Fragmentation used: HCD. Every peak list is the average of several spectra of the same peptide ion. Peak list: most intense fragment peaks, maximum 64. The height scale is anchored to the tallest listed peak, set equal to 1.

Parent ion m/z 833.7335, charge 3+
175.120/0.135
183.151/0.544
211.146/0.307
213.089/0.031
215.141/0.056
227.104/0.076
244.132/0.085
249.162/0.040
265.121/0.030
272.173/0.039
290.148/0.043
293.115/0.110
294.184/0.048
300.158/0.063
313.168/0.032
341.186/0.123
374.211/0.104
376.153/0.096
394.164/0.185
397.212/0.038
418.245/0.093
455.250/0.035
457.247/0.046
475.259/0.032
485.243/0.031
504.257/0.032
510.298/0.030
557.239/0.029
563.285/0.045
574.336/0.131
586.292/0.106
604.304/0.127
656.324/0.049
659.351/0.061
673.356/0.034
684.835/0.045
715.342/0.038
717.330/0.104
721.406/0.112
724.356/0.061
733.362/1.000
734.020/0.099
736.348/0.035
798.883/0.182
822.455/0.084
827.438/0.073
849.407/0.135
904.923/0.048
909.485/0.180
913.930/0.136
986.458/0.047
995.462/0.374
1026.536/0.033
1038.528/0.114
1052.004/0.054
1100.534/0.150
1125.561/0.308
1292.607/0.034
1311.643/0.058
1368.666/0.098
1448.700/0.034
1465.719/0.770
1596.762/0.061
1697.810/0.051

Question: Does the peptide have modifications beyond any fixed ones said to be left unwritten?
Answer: No modifications to list.

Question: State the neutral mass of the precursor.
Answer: Neutral mass = 3 × (m/z − 1.00728) = 2498.179 Da.

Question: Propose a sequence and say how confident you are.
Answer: GLEPIYETMPGWSESTFGVKDR
Confidence in the match: near certain

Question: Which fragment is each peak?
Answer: 733.362 is y13++ | 1465.719 is y13 | 183.151 is int. PI-CO | 995.462 is y17++ | 1125.561 is y10 | 211.146 is int. PI | 394.164 is int. YET | 798.883 is y14++ | 909.485 is y8 | 1100.534 is y19++ | 913.930 is y16++ | 175.120 is y1 | 849.407 is y15++ | 574.336 is y5 | 604.304 is int. PIYET | 1038.528 is y9 | 721.406 is y6 | 293.115 is int. YE | 374.211 is int. PIY | 734.020 is y19+++ | 1368.666 is y12 | 376.153 is int. YET-H2O | 418.245 is y3 | 244.132 is int. KD | 822.455 is y7 | 227.104 is int. EP | 300.158 is b3 | 724.356 is y13-H2O++ | 1596.762 is y14 | 1311.643 is y11 | 1052.004 is y18++ | 1697.810 is y15 | 656.324 is y11++ | 904.923 is y16-H2O++ | 986.458 is y17-H2O++ | 684.835 is y12++ | 563.285 is y10++ | 290.148 is y2 | 397.212 is b4 | 455.250 is y8++ | 673.356 is b6 | 1448.700 is y13-NH3 | 265.121 is int. YE-CO | 510.298 is b5 | 557.239 is int. PGWSE